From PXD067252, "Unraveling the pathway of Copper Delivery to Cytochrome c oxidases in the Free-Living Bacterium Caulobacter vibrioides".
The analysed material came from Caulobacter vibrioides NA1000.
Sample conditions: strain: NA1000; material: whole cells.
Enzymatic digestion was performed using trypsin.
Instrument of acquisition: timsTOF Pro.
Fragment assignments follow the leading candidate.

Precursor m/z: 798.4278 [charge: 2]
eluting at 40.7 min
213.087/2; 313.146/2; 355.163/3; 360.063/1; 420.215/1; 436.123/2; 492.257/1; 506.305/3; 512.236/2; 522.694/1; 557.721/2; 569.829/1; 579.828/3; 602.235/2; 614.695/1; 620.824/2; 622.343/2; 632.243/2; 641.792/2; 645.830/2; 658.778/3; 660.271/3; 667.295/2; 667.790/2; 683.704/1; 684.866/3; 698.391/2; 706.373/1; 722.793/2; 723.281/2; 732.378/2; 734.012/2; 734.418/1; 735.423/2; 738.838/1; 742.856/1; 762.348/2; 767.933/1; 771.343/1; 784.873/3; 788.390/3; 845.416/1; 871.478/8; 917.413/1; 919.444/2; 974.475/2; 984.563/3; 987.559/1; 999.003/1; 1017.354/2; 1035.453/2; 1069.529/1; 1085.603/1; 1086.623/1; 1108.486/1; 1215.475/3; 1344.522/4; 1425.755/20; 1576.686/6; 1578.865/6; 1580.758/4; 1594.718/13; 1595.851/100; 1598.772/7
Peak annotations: 506.31 [y4]; 734.42 [y6 +LD]; 871.48 [y7 +H]; 984.56 [y8 +I]; 1085.60 [y9 +T]; 684.87 [y12(2+) +PDA]; 1425.76 [y13 +G]; 569.83 [y10-18(2+)]; 645.83 [b13-18(2+)]; 1595.85 [prec]
Best hit: GIGPDATIHLDFALR
Estimated confidence: 99%
Chemical formula: C72H114N20O21; Mass error: -3.6 ppm; Intensity explained: 54%; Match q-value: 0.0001